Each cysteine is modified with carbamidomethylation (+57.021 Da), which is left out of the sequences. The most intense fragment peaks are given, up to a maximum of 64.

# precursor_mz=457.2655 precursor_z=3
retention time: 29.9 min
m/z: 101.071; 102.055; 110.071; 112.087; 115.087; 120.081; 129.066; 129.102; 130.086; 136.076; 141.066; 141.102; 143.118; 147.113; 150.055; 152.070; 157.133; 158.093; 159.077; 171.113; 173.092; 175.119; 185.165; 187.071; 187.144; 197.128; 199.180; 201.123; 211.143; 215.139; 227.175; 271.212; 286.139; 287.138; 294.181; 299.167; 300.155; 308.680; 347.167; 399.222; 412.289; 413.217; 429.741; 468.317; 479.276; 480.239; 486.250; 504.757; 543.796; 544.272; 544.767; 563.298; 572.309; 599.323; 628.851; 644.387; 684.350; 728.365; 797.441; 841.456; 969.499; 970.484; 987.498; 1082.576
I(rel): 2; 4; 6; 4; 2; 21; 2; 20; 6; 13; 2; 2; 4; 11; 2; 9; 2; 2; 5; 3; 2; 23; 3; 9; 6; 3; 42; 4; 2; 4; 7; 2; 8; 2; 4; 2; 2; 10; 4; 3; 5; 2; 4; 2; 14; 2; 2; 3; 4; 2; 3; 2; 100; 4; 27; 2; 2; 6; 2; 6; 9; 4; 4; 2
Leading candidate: IIGEVIELRGDR [99%]
Mods: none; Theoretical neutral mass: 1368.7725 Da; Intensity explained: 62%; From protein: V-type ATP synthase alpha chain (atpA, E6MFQ2); Position in protein: 41-52
Fragment ions: immonium E 102.055, immonium R-NH3 112.087, internal-IG-CO 143.118, y1-NH3 158.093, internal-GE-CO 159.077, internal-IG 171.113, y1 175.119, internal-GE 187.071, a2 199.180, b2 227.175, internal-GEV 286.139, internal-IGE 300.155, y5++ 308.680, y3 347.167, internal-IGEV 399.222, y7++ 429.741, y8++ 479.276, y9++ 543.796, y10-H2O++ 563.298, y10++ 572.309, y5-NH3 599.323, y11++ 628.851, y6-NH3 728.365, y7-NH3 841.456

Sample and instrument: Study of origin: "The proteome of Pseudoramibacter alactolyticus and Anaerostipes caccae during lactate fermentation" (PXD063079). Species listed for the study: Anaerostipes caccae and Pseudoramibacter alactolyticus. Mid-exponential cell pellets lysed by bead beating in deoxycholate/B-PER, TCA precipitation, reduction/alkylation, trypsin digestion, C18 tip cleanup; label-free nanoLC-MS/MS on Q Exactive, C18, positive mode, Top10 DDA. Sample details: material: cells; time: mid-exponential phase. Protein cleavage by trypsin. Peptides were fragmented with HCD and the spectra were recorded on Q Exactive.